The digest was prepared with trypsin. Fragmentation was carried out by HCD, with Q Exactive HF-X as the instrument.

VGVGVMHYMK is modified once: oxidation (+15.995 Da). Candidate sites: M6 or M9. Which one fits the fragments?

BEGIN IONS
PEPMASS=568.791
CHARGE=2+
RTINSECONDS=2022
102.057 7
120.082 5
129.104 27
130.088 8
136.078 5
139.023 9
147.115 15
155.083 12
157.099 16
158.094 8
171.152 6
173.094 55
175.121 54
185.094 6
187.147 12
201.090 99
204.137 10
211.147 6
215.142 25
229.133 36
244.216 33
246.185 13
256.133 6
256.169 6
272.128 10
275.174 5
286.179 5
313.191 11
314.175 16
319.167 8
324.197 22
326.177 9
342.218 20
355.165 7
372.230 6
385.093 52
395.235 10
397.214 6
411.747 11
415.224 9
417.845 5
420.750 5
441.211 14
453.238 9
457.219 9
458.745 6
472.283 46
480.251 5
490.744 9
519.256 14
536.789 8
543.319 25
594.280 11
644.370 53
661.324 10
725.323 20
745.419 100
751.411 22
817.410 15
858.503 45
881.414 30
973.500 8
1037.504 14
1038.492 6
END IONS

The modification lies on M9, hence VGVGVMHYM[+15.9949]K. The evidence from y3 at 457.219 and y4 at 594.280 fits M9 and not M6.

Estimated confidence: 99%
Annotated peaks: 881.414 is y7 | 129.104 is a2 | 725.323 is y5 | 157.099 is b2 | 147.115 is y1 | 817.410 is y7-CH4SO | 441.211 is y7++ | 519.256 is y9++ | 1037.504 is y9 | 313.191 is b4 | 594.280 is y4 | 661.324 is y5-CH4SO | 457.219 is y3 | 490.744 is y8++ | 130.088 is y1-NH3 | 536.789 is prec-CH4SO++ | 973.500 is y9-CH4SO | 458.745 is y8-CH4SO++ | 256.169 is b3 | 136.078 is Imm-Y